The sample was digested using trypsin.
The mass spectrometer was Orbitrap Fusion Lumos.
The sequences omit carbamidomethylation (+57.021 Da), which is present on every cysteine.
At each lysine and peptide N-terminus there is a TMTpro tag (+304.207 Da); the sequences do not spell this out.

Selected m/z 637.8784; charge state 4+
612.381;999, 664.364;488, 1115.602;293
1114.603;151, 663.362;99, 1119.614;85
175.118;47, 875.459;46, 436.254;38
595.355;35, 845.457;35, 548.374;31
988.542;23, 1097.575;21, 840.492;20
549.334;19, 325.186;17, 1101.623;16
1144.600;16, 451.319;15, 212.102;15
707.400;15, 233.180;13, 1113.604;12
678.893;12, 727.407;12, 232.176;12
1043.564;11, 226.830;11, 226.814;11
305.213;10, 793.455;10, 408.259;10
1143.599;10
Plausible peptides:
1. KQYEAQGFEVVIPK: 90%
PTMs: only the fixed ones
Formula: C100[13C]21H193N21[15N]6O31
Precursor error: -1.5 ppm
Matched intensity: 4%
Backbone bonds with an ion: 5 of 13
Residues the ladder does not order: K1-Q6, F8-E9, V10-I12
Fragment assignments:
305.213 intact tag
451.319 y1
548.374 y2
678.893 b6^2+
707.400 b7^2+
845.457 b9^2+
Likely co-fragmented peptide: MLDPNLLR (2+, m/z 638.37): y1 175.118, b2 549.334, y5 612.381, b3 664.364, y6 727.407, y7 840.492, b5 875.459, b6 988.542, b7 1101.623